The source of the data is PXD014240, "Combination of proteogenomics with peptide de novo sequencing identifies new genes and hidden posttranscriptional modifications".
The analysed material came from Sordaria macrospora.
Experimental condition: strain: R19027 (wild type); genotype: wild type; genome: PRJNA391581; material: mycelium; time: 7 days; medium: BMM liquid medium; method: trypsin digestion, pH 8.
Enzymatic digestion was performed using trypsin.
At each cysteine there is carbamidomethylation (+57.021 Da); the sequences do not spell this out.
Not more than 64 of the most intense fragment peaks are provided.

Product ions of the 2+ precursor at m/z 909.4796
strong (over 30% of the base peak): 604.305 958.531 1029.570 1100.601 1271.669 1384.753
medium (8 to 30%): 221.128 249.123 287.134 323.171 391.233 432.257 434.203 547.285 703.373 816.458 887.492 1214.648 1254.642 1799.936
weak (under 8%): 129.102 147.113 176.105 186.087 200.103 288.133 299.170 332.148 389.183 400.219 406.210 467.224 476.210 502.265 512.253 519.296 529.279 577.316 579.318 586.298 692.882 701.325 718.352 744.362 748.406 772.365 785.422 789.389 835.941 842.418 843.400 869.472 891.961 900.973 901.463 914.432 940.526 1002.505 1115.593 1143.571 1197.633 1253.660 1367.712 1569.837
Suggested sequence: FTGQLGNAAAALVGDREK
Posterior probability: 99%
Also possible: none found
Monoisotopic mass: 1816.9432 Da; Mass error: +0.8 ppm; Share of listed intensity explained: 88%; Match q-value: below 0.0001
Fragment matches:
b14 1271.669
y10 1029.570
b6 604.305
y9 958.531
y14 1384.753
y11 1100.601
b13 1214.648
y8 887.492
y6 703.373
y7 816.458
b4 434.203
b2 249.123
y3 432.257
int. TGQ 287.134
b14-NH3 1254.642
b5 547.285
a2 221.128
y16 1569.837
int. GQ 186.087
a5 519.296
y16++ 785.422
b8-NH3 772.365
b8 789.389
int. TGQL 400.219
y14-NH3 1367.712
b11 1002.505
b6-H2O 586.298
y14++ 692.882
b5-H2O 529.279
b14-H2O 1253.660
b9-NH3 843.400
b3-H2O 288.133
a4 406.210
b7-NH3 701.325
b9-H2O 842.418
y1-H2O 129.102
b13-NH3 1197.633
b12 1115.593
y17++ 835.941
b7 718.352
int. GQL 299.170
precursor-NH3++ 900.973
y1 147.113
y15-NH3++ 748.406
b10-NH3 914.432
y9-H2O 940.526